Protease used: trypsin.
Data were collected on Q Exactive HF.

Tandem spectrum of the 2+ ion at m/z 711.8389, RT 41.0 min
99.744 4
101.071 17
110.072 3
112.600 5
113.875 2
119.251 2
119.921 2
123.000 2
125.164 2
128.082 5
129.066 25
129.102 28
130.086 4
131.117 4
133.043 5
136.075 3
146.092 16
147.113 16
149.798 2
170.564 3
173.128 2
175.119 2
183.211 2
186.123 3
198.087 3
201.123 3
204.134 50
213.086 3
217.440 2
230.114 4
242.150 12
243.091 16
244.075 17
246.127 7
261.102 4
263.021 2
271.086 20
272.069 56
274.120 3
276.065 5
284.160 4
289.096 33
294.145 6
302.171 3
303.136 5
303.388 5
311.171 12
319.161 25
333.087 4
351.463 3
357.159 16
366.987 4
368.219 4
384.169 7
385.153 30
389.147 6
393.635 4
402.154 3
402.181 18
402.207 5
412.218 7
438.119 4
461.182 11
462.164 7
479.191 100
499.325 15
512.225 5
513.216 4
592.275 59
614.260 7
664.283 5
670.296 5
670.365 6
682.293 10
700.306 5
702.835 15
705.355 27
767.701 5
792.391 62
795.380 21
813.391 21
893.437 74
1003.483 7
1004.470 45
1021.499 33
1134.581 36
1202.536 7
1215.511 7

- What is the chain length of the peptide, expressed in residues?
  12 residues in total.

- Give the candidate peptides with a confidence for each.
  1. QC[Carbamidomethyl]IQTSLIC[Carbamidomethyl]DGK (confidence 0.99)

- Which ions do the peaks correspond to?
  a1 at 101.071, y1-H2O at 129.102, y1-NH3 at 130.086, immonium C(cam) at 133.043, y1 at 147.113, internal SL-CO at 173.128, y2-H2O at 186.123, internal SL at 201.123, y2 at 204.134, internal QT at 230.114, internal IQ at 242.150, internal C[Carbamidomethyl]I-CO at 246.127, a2 at 261.102, b2-H2O at 271.086, b2-NH3 at 272.069, internal C[Carbamidomethyl]I at 274.120, internal C[Carbamidomethyl]D at 276.065, internal TSL-H2O at 284.160, b2 at 289.096, internal TSL at 302.171, y3 at 319.161, internal C[Carbamidomethyl]DG at 333.087, b3-H2O at 384.169, b3-NH3 at 385.153, internal IC[Carbamidomethyl]D at 389.147, b3 at 402.181, y4-H2O at 461.182, y4-NH3 at 462.164, y4 at 479.191, b4-H2O at 512.225, b4-NH3 at 513.216, y5 at 592.275, b5-NH3 at 614.260, b6-H2O at 700.306, precursor-H2O++ at 702.835, y6 at 705.355, y7 at 792.391, b7-H2O at 813.391, y8 at 893.437, y9-H2O at 1003.483, y9-NH3 at 1004.470, y9 at 1021.499, y10 at 1134.581

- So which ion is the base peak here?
  The ion y4 accounts for m/z 479.191: the last 4 residues (CDGK), charge 1+.

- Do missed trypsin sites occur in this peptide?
  No.

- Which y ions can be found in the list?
  y1, y2, y3, y4, y5, y6, y7, y8, y9 and y10.

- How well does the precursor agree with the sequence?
  The error is -0.7 ppm relative to the theoretical m/z of 711.8394.